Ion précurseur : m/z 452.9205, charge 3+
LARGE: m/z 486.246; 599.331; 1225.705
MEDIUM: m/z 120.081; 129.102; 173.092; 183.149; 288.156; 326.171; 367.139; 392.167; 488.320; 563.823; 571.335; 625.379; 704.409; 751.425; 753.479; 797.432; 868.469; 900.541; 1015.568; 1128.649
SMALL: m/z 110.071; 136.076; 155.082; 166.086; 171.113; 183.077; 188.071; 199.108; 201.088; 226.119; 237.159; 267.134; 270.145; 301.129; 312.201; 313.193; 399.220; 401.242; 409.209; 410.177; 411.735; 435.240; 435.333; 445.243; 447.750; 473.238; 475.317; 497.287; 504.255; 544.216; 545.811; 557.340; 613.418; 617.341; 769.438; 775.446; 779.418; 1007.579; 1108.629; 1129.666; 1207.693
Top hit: MPLDFKHRITV
How sure: very high
Calculated monoisotopic mass: 1355.7384 Da
Mass error: +1.0 ppm
Explained intensity: 44%
From protein: Mitogen-activated protein kinase kinase kinase 11 (MAP3K11, Q16584)
Measured neutral mass: 1355.740 Da
Order taken from the database: R8-V11
Annotation:
immonium H	110.071
immonium F	120.081
y5 2+	313.193
internal-PLD	326.171
internal-PLDF	473.238
y4	488.320
y5	625.379
y6	753.479
y7	900.541
y8	1015.568
y9	1128.649
y10-H2O	1207.693
y10	1225.705
Another precursor seems to contribute: EAFRLPTA, 2+, precursor 452.75. Ions: b2 201.088, y3 288.156, y4 401.242, b4 504.255, y5 557.340, b5 617.341, y6 704.409, y7 775.446

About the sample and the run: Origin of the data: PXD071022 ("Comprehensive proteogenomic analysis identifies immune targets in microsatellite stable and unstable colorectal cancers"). Organism of origin: Homo sapiens. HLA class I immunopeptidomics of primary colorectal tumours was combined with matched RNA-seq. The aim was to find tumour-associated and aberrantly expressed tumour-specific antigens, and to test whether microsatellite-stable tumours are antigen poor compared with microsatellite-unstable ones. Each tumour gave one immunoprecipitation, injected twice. Recorded for this sample: material: primary tumor tissue (colon); clinical group: colorectal adenocarcinoma; extract: HLA class I peptides (W6/32 immunoprecipitation). These peptides were analyzed without prior protease digestion. These spectra were measured on Orbitrap Ascend.